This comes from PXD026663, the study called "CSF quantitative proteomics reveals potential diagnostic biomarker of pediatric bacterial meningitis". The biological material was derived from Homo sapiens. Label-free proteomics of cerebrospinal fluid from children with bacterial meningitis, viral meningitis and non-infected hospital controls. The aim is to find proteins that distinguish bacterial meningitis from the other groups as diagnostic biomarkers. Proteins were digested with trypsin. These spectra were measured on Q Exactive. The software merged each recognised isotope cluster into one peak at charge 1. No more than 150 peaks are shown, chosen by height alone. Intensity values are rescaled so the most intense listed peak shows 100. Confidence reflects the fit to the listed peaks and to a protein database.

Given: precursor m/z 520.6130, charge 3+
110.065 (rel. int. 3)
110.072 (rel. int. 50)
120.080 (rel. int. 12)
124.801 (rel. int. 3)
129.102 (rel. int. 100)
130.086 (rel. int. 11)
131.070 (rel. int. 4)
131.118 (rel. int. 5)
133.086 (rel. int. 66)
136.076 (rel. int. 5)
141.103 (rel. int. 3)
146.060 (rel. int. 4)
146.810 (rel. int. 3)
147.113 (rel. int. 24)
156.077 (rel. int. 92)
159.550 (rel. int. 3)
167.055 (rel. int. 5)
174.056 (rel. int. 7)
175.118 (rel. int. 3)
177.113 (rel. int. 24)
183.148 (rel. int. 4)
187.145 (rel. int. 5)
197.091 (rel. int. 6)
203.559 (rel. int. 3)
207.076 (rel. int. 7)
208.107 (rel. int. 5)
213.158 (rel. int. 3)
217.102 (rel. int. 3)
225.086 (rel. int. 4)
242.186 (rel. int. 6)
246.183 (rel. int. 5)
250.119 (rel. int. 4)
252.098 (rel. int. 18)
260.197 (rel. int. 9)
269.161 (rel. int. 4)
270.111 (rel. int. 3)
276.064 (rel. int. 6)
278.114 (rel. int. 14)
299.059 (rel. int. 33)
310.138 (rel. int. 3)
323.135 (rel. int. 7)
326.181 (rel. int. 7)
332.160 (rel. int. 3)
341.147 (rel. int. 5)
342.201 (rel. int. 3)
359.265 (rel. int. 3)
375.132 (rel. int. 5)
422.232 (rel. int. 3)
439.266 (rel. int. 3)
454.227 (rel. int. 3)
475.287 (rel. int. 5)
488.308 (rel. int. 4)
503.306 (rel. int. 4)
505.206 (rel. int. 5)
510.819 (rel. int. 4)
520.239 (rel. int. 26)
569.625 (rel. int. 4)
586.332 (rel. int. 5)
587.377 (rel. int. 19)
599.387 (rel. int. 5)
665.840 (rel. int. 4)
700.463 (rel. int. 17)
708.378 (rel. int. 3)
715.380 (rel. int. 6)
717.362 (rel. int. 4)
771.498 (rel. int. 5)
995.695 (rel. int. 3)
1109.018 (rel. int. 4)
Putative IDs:
1. KTC(cam)DVLKEFLGLH [high]
Mods: carbamidomethylation on C3; Chemical formula: C70H114N18O20S; Mass error: -0.4 ppm; Share of listed intensity explained: 27%; Bonds covered: 9 of 12; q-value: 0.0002; Taxon: Homo sapiens; Stretches of unproven order: K1-T2, C3-D4, V5-L6
Peak assignments:
  110.072 Imm-H
  120.080 Imm-F
  156.077 y1
  269.161 y2
  326.181 y3
  375.132 int(C(cam)DV)
  422.232 y7^2
  439.266 y4
  505.206 b4
  586.332 y5
  665.840 y11^2
  715.380 y6
  717.362 b6